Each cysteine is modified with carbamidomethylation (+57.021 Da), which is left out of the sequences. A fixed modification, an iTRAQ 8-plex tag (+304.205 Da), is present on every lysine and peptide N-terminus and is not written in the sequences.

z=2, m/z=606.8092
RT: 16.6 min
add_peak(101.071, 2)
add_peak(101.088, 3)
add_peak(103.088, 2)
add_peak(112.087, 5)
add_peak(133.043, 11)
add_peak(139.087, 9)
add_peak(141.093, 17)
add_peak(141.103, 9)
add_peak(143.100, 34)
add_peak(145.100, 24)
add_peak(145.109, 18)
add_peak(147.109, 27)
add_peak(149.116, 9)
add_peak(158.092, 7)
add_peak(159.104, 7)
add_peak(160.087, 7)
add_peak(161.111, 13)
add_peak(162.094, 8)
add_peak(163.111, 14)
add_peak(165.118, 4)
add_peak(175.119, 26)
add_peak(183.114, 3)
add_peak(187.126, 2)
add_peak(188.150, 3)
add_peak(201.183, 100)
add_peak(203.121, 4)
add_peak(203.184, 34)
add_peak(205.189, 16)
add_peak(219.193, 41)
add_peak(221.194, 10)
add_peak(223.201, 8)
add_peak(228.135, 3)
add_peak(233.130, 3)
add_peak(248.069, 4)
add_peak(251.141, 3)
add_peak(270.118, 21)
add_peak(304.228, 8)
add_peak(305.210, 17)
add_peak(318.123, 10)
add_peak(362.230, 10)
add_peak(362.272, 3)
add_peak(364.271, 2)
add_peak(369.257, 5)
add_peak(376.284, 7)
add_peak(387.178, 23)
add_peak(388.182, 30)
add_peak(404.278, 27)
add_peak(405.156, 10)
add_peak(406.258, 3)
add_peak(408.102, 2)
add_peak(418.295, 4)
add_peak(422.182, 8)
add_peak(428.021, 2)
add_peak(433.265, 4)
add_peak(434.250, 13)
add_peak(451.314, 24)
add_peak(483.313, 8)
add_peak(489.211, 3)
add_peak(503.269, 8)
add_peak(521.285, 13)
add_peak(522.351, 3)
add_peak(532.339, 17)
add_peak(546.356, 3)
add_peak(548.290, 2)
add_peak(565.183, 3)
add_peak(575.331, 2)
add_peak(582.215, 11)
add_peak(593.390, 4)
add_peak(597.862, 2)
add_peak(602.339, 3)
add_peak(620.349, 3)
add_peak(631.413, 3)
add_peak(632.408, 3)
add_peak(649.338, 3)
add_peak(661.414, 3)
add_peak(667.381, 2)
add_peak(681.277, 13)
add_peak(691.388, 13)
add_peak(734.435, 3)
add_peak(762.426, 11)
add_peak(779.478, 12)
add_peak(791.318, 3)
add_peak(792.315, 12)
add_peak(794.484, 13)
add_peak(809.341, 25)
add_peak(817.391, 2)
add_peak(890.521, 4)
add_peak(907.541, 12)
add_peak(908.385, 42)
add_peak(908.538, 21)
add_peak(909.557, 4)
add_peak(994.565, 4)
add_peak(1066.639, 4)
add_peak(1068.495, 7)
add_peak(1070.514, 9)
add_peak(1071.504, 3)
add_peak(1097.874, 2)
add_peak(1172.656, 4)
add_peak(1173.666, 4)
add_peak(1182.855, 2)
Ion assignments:
m/z 175.119: y1
m/z 422.182: y3
m/z 582.215: y4
m/z 681.277: y5
m/z 809.341: y6
m/z 404.278: b1
m/z 532.339: b2
m/z 631.413: b3
m/z 158.092: y1-NH3
m/z 318.123: y2-NH3
m/z 405.156: y3-NH3
m/z 565.183: y4-NH3
m/z 791.318: y6-H2O
m/z 792.315: y6-NH3
m/z 376.284: a1
m/z 101.071: immonium Q
m/z 112.087: immonium R-NH3
m/z 133.043: immonium C(cam)
Leading candidate: VQVCSCR (prob. 0.95)
Molecular formula: C41[13C]7H85N16[15N]O15S2; Share of listed intensity explained: 19%; Cleavages seen: 5 of 6; Taxon: Homo sapiens; Measured neutral mass: 1211.604 Da; Order not fixed by the main ion series: S5-C6

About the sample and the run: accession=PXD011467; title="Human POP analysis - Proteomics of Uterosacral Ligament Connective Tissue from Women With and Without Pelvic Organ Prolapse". The sample comes from Homo sapiens. Sample conditions: material: uterosacral ligament connective tissue. The enzyme used for digestion was trypsin. Run on Q Exactive.